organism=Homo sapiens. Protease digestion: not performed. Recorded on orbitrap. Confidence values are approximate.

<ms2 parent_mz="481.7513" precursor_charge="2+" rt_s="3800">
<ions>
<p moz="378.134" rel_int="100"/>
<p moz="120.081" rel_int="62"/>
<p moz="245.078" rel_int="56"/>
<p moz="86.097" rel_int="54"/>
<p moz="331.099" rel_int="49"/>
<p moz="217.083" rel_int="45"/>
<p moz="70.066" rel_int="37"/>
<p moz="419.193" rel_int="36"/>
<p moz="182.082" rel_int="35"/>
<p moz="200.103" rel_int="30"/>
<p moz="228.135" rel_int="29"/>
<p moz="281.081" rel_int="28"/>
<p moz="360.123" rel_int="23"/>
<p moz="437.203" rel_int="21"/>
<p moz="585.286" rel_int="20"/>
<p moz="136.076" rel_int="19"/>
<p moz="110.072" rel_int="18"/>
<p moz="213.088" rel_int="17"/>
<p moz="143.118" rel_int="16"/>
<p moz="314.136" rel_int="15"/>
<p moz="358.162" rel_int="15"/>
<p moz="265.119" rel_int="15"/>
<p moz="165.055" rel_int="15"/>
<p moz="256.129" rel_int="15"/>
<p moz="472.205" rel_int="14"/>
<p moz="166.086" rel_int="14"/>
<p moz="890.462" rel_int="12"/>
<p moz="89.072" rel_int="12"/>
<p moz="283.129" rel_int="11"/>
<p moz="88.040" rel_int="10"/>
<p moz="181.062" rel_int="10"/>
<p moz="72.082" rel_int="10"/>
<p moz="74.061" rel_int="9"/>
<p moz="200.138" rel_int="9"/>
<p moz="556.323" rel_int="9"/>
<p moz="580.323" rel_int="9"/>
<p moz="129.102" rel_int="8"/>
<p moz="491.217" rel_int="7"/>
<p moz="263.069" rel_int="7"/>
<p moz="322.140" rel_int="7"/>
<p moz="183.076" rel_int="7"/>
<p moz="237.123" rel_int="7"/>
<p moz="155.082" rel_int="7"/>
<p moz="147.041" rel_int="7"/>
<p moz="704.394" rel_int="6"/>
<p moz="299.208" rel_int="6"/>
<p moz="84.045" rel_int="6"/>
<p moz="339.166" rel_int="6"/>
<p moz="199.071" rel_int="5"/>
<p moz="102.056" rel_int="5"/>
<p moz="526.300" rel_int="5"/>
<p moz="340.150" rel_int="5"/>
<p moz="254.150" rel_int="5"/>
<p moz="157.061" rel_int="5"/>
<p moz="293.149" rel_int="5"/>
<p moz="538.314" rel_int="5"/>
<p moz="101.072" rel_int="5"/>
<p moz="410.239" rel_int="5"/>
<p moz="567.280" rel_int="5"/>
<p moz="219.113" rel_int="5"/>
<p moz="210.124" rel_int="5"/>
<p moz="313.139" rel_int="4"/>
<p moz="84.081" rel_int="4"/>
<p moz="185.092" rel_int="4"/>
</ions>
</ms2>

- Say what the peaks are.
  y1 +Y 182.082, y2 +T 283.129, y3 +G 340.150, y4 +P 437.203, b2 +AQ 200.103, b6 526.300, y2-H2O 265.119, y3-H2O 322.140, y4-H2O 419.193, b2-NH3 183.076, int(LGG) 228.135, int(GVP) 254.150, int(PGT) 256.129, Imm-P 70.066, Imm-V 72.082, Imm-T 74.061, Imm-Q-NH3 84.045, Imm-L/I 86.097, Imm-Q 101.072, Imm-Y 136.076

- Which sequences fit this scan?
  #1 AQLGGVPGTY (0.99)

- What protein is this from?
  Nuclear pore complex protein Nup93 (NUP93, Q8N1F7), residues 281 to 290.

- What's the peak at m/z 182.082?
  m/z 182.082 corresponds to y1, i.e. the last residue (Y), charge 1+.

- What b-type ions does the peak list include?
  b2 and b6.

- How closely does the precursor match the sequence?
  Against the calculated m/z of 481.7507, the error is +1.2 ppm.